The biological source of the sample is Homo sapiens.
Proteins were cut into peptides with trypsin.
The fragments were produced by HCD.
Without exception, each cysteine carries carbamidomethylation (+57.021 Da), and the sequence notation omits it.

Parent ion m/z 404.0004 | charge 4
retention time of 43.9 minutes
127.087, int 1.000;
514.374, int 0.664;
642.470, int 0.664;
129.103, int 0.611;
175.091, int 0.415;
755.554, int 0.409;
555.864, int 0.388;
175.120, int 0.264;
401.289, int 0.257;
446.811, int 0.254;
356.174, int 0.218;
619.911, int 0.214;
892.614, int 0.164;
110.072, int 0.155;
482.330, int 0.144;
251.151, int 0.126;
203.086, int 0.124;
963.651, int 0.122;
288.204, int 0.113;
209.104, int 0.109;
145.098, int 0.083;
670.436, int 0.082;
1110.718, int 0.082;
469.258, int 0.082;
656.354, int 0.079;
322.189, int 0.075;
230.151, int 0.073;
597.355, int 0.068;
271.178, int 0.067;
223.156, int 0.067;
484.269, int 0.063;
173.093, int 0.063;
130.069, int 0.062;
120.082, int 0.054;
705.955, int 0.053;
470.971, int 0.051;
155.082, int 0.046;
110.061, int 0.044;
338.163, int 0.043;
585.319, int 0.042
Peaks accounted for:
y1: 175.120
y2: 288.204
y3: 401.289
y4: 514.374
y5: 642.470
y6: 755.554
y7: 892.614
y7^2+: 446.811
y8: 963.651
y8^2+: 482.330
y9: 1110.718
y9^2+: 555.864
y10^2+: 619.911
y11^2+: 670.436
y12^2+: 705.955
y12^3+: 470.971
b2: 203.086
y2-NH3: 271.178
a2: 175.091
AT-CO internal: 145.098
AT-H2O internal: 155.082
AT internal: 173.093
AH internal: 209.104
HL-CO internal: 223.156
TK internal: 230.151
HL internal: 251.151
AHL internal: 322.189
FAH internal: 356.174
FAHL internal: 469.258
KFAH internal: 484.269
imm. H: 110.072
imm. F: 120.082
Assignment: AMATKFAHLKLLLR - almost certain
Formula: C75H129N21O16S; Monoisotopic mass: 1611.9647 Da; Precursor error: +4.8 ppm; Share of listed intensity explained: 75%; Cleavages seen: 12 of 13; From protein: TBC1 domain family member 25 (TBC1D25, Q3MII6); Location: 372-385; Protein's organism: Homo sapiens; Precursor neutral mass: 1611.972 Da